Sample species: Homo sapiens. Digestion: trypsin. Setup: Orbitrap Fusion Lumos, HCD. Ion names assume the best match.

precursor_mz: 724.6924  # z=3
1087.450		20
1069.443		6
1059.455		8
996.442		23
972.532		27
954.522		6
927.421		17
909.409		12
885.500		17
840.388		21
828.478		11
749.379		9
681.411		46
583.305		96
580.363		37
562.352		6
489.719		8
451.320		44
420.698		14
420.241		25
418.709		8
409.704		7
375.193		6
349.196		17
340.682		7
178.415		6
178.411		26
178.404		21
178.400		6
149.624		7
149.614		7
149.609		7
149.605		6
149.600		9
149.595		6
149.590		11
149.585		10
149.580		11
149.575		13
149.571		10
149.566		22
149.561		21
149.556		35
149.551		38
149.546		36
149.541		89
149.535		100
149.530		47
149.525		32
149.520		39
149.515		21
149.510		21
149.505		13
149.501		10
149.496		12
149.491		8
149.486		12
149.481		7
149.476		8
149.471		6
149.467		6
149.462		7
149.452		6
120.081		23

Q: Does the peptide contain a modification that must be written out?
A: Yes, it bears a TMTpro tag on the N-terminus, carbamidomethylation on C4, carbamidomethylation on C6 and a TMTpro tag on K13.

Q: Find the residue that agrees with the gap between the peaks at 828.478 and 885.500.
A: The peaks are 57.022 apart, matching glycine (G) with residue mass 57.021.

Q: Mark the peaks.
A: 451.320 y1 +K[TMTpro]; 580.363 y2 +E; 681.411 y3 +T; 828.478 y4 +F; 885.500 y5 +G; 972.532 y6 +S; 420.241 b1 +[TMTpro]-D; 583.305 b2 +Y; 840.388 b4 +PC[Carbamidomethyl]; 927.421 b5 +S; 1087.450 b6 +C[Carbamidomethyl]; 562.352 y2-H2O; 954.522 y6-H2O; 909.409 b5-H2O; 1069.443 b6-H2O; 1059.455 a6; 120.081 Imm-F

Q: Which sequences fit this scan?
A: [TMTpro]-DYPC[Carbamidomethyl]SC[Carbamidomethyl]ISGFTEK[TMTpro]
Probability: 99%

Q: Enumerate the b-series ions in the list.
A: b1, b2, b4, b5 and b6.